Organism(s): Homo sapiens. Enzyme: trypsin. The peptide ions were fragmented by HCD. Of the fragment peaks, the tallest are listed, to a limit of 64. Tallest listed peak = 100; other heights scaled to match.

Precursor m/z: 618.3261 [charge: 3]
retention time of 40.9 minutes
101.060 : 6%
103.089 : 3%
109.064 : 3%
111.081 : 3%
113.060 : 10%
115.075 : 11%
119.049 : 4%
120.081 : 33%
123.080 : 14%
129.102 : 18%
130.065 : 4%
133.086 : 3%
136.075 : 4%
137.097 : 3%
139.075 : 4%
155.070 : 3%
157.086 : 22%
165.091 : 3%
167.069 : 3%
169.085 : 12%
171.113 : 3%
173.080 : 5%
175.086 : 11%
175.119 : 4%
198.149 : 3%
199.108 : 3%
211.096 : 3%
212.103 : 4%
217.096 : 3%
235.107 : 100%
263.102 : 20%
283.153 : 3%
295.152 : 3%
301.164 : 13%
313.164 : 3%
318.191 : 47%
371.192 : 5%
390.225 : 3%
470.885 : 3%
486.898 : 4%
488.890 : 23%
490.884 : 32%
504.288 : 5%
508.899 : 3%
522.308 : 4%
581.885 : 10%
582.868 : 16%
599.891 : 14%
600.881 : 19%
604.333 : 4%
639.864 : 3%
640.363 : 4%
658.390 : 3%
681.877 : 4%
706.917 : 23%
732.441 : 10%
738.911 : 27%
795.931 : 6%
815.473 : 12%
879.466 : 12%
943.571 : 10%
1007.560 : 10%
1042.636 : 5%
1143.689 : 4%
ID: DFNPTATVKM(ox)LPTFVR
ID confidence: 99%
Mods: oxidation on M10
Calculated monoisotopic mass: 1851.9553 Da
Intensity explained: 45%
Protein match: Hexokinase-1 (HK1, P19367)
Protein positions: 54-69
Species: Homo sapiens
Annotated peaks: 235.11 (a2) | 120.08 (immonium F) | 738.91 (y13++) | 706.92 (y13-CH4SO++) | 263.10 (b2) | 815.47 (y7-CH4SO) | 879.47 (y7) | 943.57 (y8-CH4SO) | 1007.56 (y8) | 732.44 (y6) | 795.93 (y14++) | 371.19 (internal PTAT) | 504.29 (y8++) | 1042.64 (y9-CH4SO) | 175.12 (y1) | 1143.69 (y10-CH4SO) | 522.31 (y4) | 640.36 (y11++ iso1) | 681.88 (y12-NH3++) | 639.86 (y11++)